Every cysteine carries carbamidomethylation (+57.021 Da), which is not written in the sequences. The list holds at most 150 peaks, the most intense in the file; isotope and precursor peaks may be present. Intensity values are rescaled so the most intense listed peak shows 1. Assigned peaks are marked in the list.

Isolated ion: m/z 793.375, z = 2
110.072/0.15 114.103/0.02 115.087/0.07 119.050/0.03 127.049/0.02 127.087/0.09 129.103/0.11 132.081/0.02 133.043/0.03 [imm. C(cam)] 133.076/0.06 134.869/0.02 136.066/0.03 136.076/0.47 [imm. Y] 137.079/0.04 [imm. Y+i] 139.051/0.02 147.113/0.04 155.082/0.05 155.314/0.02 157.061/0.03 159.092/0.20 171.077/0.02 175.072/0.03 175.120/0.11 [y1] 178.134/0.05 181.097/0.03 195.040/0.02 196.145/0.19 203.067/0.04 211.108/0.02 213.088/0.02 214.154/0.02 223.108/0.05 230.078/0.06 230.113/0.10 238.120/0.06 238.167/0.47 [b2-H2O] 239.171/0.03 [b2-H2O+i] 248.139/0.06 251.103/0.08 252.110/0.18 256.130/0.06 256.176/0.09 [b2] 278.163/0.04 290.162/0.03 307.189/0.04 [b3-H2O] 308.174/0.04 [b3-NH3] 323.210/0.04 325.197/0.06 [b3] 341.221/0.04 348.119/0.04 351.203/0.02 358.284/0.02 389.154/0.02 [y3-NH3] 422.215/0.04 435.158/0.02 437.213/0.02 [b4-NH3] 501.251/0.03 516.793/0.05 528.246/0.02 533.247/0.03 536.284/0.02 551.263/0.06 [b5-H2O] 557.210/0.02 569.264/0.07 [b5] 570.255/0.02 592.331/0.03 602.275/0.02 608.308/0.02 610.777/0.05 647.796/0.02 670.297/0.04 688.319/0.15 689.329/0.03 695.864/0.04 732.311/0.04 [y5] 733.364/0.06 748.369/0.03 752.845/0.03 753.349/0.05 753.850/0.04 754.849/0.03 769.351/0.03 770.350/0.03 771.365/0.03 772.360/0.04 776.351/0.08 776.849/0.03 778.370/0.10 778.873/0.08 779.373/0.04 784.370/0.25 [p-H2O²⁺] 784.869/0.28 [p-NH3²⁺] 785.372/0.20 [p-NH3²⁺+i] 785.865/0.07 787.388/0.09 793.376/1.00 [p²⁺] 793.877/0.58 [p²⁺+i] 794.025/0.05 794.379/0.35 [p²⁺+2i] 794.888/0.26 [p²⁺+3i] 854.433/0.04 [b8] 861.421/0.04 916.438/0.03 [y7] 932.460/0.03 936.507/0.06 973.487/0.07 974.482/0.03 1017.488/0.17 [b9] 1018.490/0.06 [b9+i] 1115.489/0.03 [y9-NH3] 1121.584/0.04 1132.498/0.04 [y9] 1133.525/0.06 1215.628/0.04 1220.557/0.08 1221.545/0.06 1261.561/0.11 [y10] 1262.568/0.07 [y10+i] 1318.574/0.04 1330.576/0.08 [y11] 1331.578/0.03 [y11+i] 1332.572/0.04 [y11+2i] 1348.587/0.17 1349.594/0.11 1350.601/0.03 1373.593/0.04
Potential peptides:
1. VRS(-18.01)EDTALYYCAR, leaning

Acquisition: Protein cleavage by trypsin. Measured on Q Exactive HF (HCD).